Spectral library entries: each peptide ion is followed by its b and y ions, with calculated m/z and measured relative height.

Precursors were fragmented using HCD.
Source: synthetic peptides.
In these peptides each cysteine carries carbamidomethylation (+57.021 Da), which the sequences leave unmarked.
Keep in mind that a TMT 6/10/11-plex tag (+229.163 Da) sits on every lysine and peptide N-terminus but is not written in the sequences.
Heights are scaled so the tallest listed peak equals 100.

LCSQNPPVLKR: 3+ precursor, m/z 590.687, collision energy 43
175.119;100.0 = y1+
266.692;2.0 = y2++
323.234;3.0 = y3++
343.254;62.0 = b1+
421.295;15.0 = y5++
469.821;75.0 = y6++
503.285;60.0 = b2+
526.843;7.0 = y7++
532.377;7.0 = y2+
590.317;63.0 = b3+
590.872;7.0 = y8++
634.388;7.0 = y9++
645.461;6.0 = y3+
714.403;15.0 = y10++
718.376;52.0 = b4+
744.529;6.0 = y4+
798.471;9.0 = b10++
832.418;64.0 = b5+
841.582;37.0 = y5+
929.471;2.0 = b6+
938.635;43.0 = y6+
1052.678;9.0 = y7+
1180.736;2.0 = y8+
1267.768;5.0 = y9+

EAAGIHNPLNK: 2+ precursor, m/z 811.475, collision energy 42
359.213;40.0 = b1+
376.276;54.0 = y1+
404.729;9.0 = b6++
430.250;35.0 = b2+
461.751;6.0 = b7++
490.319;29.0 = y2+
501.287;35.0 = b3+
558.308;100.0 = b4+
603.403;7.0 = y3+
632.372;3.0 = y10++
671.393;52.0 = b5+
700.456;64.0 = y4+
808.451;23.0 = b6+
814.498;16.0 = y5+
922.494;19.0 = b7+
951.557;5.0 = y6+

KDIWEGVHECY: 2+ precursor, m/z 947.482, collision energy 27
182.081;2.0 = y1+
342.112;3.0 = y2+
471.154;3.0 = y3+
565.834;4.0 = b5++
587.428;6.0 = b1+
594.345;4.0 = b6++
608.213;43.0 = y4+
643.879;28.0 = b7++
702.455;20.0 = b2+
707.282;3.0 = y5+
712.409;73.0 = b8++
764.303;18.0 = y6+
776.930;100.0 = b9++
815.539;8.0 = b3+
856.945;60.0 = b10++
893.346;3.0 = y7+
1001.618;8.0 = b4+
1079.425;2.0 = y8+
1130.661;14.0 = b5+
1187.682;9.0 = b6+
1192.509;8.0 = y9+
1286.751;29.0 = b7+
1423.810;3.0 = b8+

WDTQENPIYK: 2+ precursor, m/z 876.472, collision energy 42
376.276;72.0 = y1+
416.250;38.0 = b1+
531.276;100.0 = b2+
539.339;68.0 = y2+
632.324;25.0 = b3+
652.423;6.0 = y3+
749.476;39.0 = y4+
760.383;26.0 = b4+
863.519;5.0 = y5+
889.425;26.0 = b5+
992.561;2.0 = y6+
1003.468;24.0 = b6+
1100.521;4.0 = b7+
1213.605;2.0 = b8+

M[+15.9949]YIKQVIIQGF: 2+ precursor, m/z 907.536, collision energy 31
166.086;6.0 = y1+
351.166;8.0 = y3+
377.206;6.0 = b1+
464.250;3.0 = y4+
540.269;3.0 = b2+
569.838;22.0 = b5++
619.373;65.0 = b6++
653.353;5.0 = b3+
675.915;100.0 = b7++
732.457;83.0 = b8++
796.486;64.0 = b9++
824.997;19.0 = b10++
1010.611;3.0 = b4+
1138.669;6.0 = b5+
1161.719;10.0 = y8+
1237.738;7.0 = b6+
1274.803;4.0 = y9+
1350.822;13.0 = b7+
1437.867;8.0 = y10+
1463.906;7.0 = b8+

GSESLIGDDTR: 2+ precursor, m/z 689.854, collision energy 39
175.119;12.0 = y1+
276.167;100.0 = y2+
287.192;4.0 = b1+
374.224;3.0 = b2+
391.194;10.0 = y3+
503.266;7.0 = b3+
563.242;2.0 = y5+
590.298;12.0 = b4+
703.382;13.0 = b5+
816.466;4.0 = b6+
873.488;1.0 = b7+
876.442;2.0 = y8+
988.515;4.0 = b8+
1103.542;8.0 = b9+
1204.589;1.0 = b10+

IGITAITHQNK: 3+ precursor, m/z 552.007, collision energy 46
343.254;100.0 = b1+
376.276;70.0 = y1+
378.222;10.0 = y4++
400.276;60.0 = b2+
490.319;67.0 = y2+
513.360;61.0 = b3+
614.407;96.0 = b4+
618.377;48.0 = y3+
685.445;99.0 = b5+
755.436;12.0 = y4+
798.529;27.0 = b6+
899.576;9.0 = b7+

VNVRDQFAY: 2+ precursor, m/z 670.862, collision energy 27
182.081;17.0 = y1+
253.118;17.0 = y2+
329.239;24.0 = b1+
349.729;7.0 = b4++
400.187;3.0 = y3+
407.243;84.0 = b5++
443.282;13.0 = b2+
471.272;17.0 = b6++
528.245;8.0 = y4+
542.350;17.0 = b3+
544.806;34.0 = b7++
580.325;100.0 = b8++
698.451;4.0 = b4+
799.373;6.0 = y6+
813.478;20.0 = b5+
898.442;7.0 = y7+
941.537;5.0 = b6+
1012.485;37.0 = y8+
1088.605;5.0 = b7+
1159.642;5.0 = b8+

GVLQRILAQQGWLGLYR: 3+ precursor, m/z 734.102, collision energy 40
175.119;100.0 = y1+
287.192;13.0 = b1+
338.182;12.0 = y2+
386.260;35.0 = b2+
392.256;24.0 = b5++
448.798;10.0 = b6++
499.344;39.0 = b3+
505.340;13.0 = b7++
508.288;26.0 = y4+
540.858;9.0 = b8++
604.887;18.0 = b9++
621.372;22.0 = y5+
627.403;19.0 = b4+
668.917;27.0 = b10++
697.427;83.0 = b11++
787.452;8.0 = y13++
790.467;35.0 = b12++
807.451;9.0 = y6+
847.009;19.0 = b13++
864.473;43.0 = y7+
875.520;36.0 = b14++
992.531;23.0 = y8+
1013.594;14.0 = b16++
1120.590;23.0 = y9+
1191.627;39.0 = y10+
1208.768;11.0 = b9+
1304.711;28.0 = y11+
1393.848;8.0 = b11+
1417.795;16.0 = y12+

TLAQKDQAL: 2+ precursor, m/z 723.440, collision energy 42
132.102;3.0 = y1+
331.218;79.0 = b1+
444.302;53.0 = b2+
500.831;12.0 = b5++
515.339;52.0 = b3+
558.345;100.0 = b6++
622.374;30.0 = b7++
643.398;32.0 = b4+
657.893;9.0 = b8++
803.482;18.0 = y5+
931.541;10.0 = y6+
1002.578;16.0 = y7+
1115.682;11.0 = b6+
1243.741;2.0 = b7+

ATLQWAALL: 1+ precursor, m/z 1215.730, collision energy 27
301.207;6.0 = b1+
402.255;10.0 = b2+
515.339;24.0 = b3+
643.398;67.0 = b4+
701.398;1.0 = y6+
829.477;58.0 = b5+
900.514;80.0 = b6+
971.551;100.0 = b7+
1084.635;97.0 = b8+

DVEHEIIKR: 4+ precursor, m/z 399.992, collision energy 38
175.119;51.0 = y1+
266.692;6.0 = y2++
323.234;17.0 = y3++
342.220;41.0 = y6+++
345.197;100.0 = b1+
355.687;34.0 = b4++
379.776;59.0 = y4++
418.257;1.0 = y8+++
420.208;17.0 = b5++
474.950;1.0 = b8+++
476.750;1.0 = b6++
512.827;27.0 = y6++
573.308;54.0 = b3+
577.348;6.0 = y7++
626.882;2.0 = y8++
710.367;2.0 = b4+
758.545;1.0 = y4+

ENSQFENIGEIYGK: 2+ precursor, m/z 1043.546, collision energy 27
359.213;49.0 = b1+
376.276;38.0 = y1+
433.297;96.0 = y2+
473.256;32.0 = b2+
560.288;25.0 = b3+
596.361;98.0 = y3+
688.346;49.0 = b4+
709.445;57.0 = y4+
807.422;6.0 = y12++
835.415;31.0 = b5+
838.487;12.0 = y5+
864.444;2.0 = y13++
895.509;100.0 = y6+
964.457;53.0 = b6+
1008.593;25.0 = y7+
1078.500;35.0 = b7+
1122.636;36.0 = y8+
1191.584;38.0 = b8+
1248.606;5.0 = b9+
1251.678;15.0 = y9+
1377.648;18.0 = b10+
1398.747;12.0 = y10+
1490.732;14.0 = b11+
1526.805;2.0 = y11+
1613.837;2.0 = y12+
1653.796;6.0 = b12+
1727.880;2.0 = y13+